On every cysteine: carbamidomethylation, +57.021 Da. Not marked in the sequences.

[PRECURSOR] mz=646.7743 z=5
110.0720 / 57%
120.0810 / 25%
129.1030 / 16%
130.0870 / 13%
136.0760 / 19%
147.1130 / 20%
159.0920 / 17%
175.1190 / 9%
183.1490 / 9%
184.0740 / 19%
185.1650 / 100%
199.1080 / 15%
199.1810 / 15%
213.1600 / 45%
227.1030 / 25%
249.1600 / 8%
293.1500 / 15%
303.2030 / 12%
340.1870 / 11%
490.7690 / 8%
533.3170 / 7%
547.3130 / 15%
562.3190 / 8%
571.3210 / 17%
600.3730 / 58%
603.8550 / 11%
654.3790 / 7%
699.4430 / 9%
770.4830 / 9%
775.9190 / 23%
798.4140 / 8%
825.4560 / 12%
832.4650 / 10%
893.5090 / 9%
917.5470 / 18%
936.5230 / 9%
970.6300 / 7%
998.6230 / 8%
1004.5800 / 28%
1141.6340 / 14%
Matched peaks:
  147.1130 y1+
  303.2030 y3+
  600.3730 y6+
  699.4430 y7+
  770.4830 y8+
  917.5470 y9+
  1004.5800 y10+
  1141.6340 y11+
  571.3210 y11++
  213.1600 b2+
  129.1030 y1-H2O+
  130.0870 y1-NH3+
  562.3190 y11-H2O++
  185.1650 a2+
  199.1080 int. PE-CO
  227.1030 int. PE
  340.1870 int. LPE
  110.0720 imm(H)
  120.0810 imm(F)
Top hit: VILPELTHVRFIITAGDVIHSFAVPSLGVK picked at isotope +1
Estimated probability: 30%
Next best: VILPELTHVR[+0.9840]FIITAGDVIHSFAVPSLGVK (confidence 5%)
Deamidation and a 13C precursor both add about 1 Da.

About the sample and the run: The sample was taken from Neurospora crassa. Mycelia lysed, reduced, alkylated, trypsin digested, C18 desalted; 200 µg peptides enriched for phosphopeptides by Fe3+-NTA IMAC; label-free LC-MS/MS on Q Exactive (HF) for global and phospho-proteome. Recorded for this sample: strain: FGSC 2489; genotype: wild type; medium: Vogel's salts, pre-grown on 2% sucrose; treatment: D-galacturonic acid + L-rhamnose; dose: 1 mM each; time: 2 minute. The sample was digested using trypsin.